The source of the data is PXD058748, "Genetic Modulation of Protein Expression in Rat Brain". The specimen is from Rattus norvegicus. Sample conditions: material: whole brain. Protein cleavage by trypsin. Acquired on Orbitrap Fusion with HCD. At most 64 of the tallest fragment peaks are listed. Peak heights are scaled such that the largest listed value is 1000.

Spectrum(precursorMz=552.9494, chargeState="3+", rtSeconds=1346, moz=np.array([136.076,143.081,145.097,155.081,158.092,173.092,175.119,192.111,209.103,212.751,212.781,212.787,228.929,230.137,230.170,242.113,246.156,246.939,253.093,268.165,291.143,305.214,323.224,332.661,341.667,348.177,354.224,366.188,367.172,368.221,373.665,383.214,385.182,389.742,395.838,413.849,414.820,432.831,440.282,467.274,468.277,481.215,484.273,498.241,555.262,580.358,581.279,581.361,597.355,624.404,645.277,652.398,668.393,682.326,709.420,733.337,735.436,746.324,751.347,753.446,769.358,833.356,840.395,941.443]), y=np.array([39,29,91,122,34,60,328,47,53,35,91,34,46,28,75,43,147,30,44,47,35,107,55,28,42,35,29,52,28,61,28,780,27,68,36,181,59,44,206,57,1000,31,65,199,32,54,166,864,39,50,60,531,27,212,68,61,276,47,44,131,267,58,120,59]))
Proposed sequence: [TMTpro]-YLATASTM[Oxidation]DHAR, 0.99
PTMs: a TMTpro tag on the N-terminus and oxidation on M8
Chemical formula: C64[13C]7H114N18[15N]2O23S
Calculated monoisotopic mass: 1655.8262 Da
Mass error: +0.1 ppm
Cleavages seen: 11 of 11
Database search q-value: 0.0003
Protein: Myelin basic protein (Mbp, P02688)
Protein positions: 15-26
Organism: Rattus norvegicus
Order taken from the database: none
Interpreted peaks: 136.076 (imm. Y), 145.097 (int AT-CO), 155.081 (int AT-H2O), 158.092 (y1-NH3), 173.092 (int AT), 175.119 (y1), 192.111 (y3++), 209.103 (int HA), 246.156 (y2), 253.093 (int DH), 305.214 (intact tag), 341.667 (y6-CH4SO++), 366.188 (y3-NH3), 373.665 (y6++), 383.214 (y3), 440.282 (a1), 468.277 (b1), 481.215 (y4-NH3), 498.241 (y4), 581.279 (y5-CH4SO), 581.361 (b2), 624.404 (a3), 645.277 (y5), 652.398 (b3), 682.326 (y6-CH4SO), 735.436 (b4-H2O), 746.324 (y6), 753.446 (b4), 769.358 (y7-CH4SO), 833.356 (y7), 840.395 (y8-CH4SO), 941.443 (y9-CH4SO)